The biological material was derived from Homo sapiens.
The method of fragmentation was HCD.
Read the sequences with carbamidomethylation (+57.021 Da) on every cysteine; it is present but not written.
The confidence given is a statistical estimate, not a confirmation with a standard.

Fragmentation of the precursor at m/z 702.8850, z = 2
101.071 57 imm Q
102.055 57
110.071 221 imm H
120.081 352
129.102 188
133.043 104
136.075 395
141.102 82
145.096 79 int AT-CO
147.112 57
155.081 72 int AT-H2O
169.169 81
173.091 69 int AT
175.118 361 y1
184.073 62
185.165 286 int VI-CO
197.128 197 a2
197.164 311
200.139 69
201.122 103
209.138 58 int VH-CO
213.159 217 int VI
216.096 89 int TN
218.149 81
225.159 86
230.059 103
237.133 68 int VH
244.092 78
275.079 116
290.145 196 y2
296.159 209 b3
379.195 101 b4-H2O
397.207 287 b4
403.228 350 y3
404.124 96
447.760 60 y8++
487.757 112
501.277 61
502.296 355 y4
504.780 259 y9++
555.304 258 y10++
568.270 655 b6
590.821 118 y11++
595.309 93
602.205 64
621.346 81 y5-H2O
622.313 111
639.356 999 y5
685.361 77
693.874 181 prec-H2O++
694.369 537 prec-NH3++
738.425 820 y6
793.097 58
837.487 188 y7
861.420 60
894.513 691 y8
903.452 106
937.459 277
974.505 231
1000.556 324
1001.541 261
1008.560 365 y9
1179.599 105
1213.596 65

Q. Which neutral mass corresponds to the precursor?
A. 1403.755 Da, obtained as 2 × (m/z − 1.00728).

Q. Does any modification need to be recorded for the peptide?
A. Yes, the peptide is modified: cyclisation to pyroglutamate on the N-terminus.

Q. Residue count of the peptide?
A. A total of 13 residues.

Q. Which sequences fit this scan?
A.
1. [Gln->pyro-Glu]-QIATNGVVHVIDR (prob. 99%)